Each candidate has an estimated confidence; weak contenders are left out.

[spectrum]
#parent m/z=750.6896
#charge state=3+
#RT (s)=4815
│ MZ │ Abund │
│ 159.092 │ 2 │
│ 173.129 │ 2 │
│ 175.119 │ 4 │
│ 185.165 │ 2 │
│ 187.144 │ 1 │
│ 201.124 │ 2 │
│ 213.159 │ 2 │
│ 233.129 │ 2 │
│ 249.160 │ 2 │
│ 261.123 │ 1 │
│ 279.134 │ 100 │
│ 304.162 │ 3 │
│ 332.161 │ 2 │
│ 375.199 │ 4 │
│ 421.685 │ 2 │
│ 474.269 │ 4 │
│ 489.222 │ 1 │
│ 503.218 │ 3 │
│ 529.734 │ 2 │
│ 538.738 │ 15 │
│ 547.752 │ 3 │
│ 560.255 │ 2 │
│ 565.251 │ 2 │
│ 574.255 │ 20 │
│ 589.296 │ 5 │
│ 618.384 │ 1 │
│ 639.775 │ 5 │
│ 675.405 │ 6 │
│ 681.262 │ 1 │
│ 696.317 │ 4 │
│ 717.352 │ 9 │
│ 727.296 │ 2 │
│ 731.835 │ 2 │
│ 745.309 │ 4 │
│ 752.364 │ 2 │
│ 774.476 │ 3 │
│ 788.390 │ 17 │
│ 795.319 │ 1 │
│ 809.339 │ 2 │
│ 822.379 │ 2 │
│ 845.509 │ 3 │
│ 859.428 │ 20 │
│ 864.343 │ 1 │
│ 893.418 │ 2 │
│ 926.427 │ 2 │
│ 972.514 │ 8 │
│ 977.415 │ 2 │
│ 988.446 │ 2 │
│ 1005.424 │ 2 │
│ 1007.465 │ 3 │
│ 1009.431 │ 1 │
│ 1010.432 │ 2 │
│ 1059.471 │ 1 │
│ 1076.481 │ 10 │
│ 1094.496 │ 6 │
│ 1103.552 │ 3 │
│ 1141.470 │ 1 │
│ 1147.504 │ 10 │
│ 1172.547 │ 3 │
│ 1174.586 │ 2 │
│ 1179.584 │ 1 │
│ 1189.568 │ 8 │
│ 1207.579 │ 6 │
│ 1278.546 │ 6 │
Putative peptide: ADRDEASPYAAMLAAQDVAER
Confidence: almost certain
Other contenders: none found
PTMs: none | Calculated mass: 2249.0383 Da | Share of listed intensity explained: 46% | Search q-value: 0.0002 | Precursor neutral mass: 2249.047 Da | Stretches of unproven order: A1-S7
Explained peaks: 175.12 [y(1)] | 304.16 [y(2)] | 375.20 [y(3)] | 474.27 [y(4)] | 589.30 [y(5)] | 717.35 [y(6)] | 788.39 [y(7)] | 859.43 [y(8)] | 972.51 [y(9)] | 1103.55 [y(10)] | 1174.59 [y(11)] | 745.31 [b(7)] | 421.69 [b(8)++] | 1005.42 [b(9)] | 503.22 [b(9)++] | 538.74 [b(10)++] | 1147.50 [b(11)] | 574.26 [b(11)++] | 1278.55 [b(12)] | 639.78 [b(12)++] | 696.32 [b(13)++] | 731.84 [b(14)++] | 727.30 [b(7)-H2O] | 529.73 [b(10)-H2O++] | 565.25 [b(11)-H2O++] | 822.38 [b(16)-H2O++] | 233.13 [PY-CO internal] | 261.12 [PY internal] | 332.16 [PYA internal]

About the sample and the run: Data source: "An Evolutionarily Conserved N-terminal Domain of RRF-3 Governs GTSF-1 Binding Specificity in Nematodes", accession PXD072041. The study covers Caenorhabditis briggsae and Pristionchus pacificus. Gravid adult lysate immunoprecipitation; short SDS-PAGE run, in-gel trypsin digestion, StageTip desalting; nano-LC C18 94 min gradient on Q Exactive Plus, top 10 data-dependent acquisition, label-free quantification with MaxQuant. Conditions of this sample: material: whole animals (gravid adults); genotype: wild type; treatment: IgG control (rabbit IgG); time: adult; extract: immunoprecipitation. Proteins were cut into peptides with trypsin. The spectra come from Q Exactive Plus, and fragmentation was by HCD.